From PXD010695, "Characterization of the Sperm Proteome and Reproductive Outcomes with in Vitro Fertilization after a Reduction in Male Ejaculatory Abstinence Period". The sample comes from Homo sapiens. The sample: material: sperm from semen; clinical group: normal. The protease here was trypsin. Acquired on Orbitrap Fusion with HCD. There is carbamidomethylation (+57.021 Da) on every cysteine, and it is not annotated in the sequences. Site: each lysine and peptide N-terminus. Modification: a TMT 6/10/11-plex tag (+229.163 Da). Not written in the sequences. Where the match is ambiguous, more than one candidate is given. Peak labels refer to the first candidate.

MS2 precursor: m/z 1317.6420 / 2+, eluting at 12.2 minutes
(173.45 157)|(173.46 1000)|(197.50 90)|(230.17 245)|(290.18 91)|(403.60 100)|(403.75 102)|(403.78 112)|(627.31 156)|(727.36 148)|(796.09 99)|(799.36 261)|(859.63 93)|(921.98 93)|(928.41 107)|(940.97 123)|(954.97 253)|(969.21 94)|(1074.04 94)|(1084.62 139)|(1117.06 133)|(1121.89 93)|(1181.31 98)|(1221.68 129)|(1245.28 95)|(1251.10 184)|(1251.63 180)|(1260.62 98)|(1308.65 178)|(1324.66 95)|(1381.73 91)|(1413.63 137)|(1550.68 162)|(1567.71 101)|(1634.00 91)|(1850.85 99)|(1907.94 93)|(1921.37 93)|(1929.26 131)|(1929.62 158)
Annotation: {"y8+": 727.36, "y9+ +K": 1084.62, "y10+ +H": 1221.68, "b3+ +MHE": 627.31, "b5+ +GD": 799.36, "b6+ +E": 928.41, "b11+": 1413.63, "b12+ +H": 1550.68, "b13+ +K": 1907.94, "b20-H2O++": 1251.10, "b20-NH3++": 1251.63, "parent-H2O++": 1308.65, "tag ion": 230.17}
Suggested sequence: MHEGDEGPGHHHKPGLGEGTP (strong)
Modified residues: only the fixed ones; Elemental formula: C107[13C]8H174N32[15N]2O35S; Monoisotopic mass: 2633.2811 Da; Mass error: -4.4 ppm; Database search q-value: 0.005; Source protein: Protein S100-A9 (S100A9, P06702); Position in protein: 94-114; Protein's organism: Homo sapiens; Measured neutral mass: 2633.269 Da; Order not fixed by the main ion series: M1-E3, G4-D5, G7-H11, P14-P21